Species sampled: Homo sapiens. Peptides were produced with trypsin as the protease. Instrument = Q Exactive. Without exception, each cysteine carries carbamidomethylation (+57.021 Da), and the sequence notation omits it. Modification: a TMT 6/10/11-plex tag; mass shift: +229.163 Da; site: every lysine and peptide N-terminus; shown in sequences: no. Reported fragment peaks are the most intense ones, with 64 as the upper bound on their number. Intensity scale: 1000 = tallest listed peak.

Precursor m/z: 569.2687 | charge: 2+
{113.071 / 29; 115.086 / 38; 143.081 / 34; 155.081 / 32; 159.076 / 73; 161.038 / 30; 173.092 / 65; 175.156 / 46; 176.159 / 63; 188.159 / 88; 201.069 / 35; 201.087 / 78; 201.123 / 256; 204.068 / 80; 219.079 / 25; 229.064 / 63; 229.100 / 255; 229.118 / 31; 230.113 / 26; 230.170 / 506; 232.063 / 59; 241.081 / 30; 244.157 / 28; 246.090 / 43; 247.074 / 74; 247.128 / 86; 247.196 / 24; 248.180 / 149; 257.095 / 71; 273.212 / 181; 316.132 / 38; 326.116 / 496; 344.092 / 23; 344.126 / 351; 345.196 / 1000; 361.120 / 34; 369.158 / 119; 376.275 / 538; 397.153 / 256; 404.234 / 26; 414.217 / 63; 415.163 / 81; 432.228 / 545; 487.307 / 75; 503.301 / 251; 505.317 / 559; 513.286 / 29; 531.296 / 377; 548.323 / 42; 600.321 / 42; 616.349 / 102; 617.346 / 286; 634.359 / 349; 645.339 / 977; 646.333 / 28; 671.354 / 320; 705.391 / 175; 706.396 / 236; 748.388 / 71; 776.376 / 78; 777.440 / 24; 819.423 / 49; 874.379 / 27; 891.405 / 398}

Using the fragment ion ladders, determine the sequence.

Since the precursor at m/z 569.2687 has charge 2+, its neutral mass is 1136.523 Da.

b-ion series, N-terminus onward, starting at 1.007 (a proton):
b1 345.196: +344.189 = maybe D, after taking off the terminal +229.16
b2 432.228: +87.032 = S
b3 531.296: +99.068 = V
b4 645.339: +114.043 = N
b5 776.376: +131.037 = M
b6 891.405: +115.029 = D
Subtract the last b ion from the whole peptide (MH+, less water): 228.11 = possibly D + L/I, or E + V (order not shown)

Together the steps give [gap 344.189]SVNMD[gap 228.11], with each open stretch written as its mass.

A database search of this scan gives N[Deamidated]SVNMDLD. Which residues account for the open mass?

The gap of 344.189 is [TMT6plex]-N[Deamidated], calculated 344.190.
The gap of 228.11 is LD, calculated 228.111.
Total: 1136.522 Da calculated, 1136.523 Da from the precursor.

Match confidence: 99%
Peak identities: 247.13 y2, 345.20 b1, 432.23 b2, 531.30 b3, 645.34 b4, 776.38 b5, 891.41 b6, 229.12 y2-H2O, 414.22 b2-H2O, 513.29 b3-H2O, 874.38 b6-NH3, 404.23 a2, 503.30 a3, 617.35 a4, 748.39 a5, 230.17 cleaved tag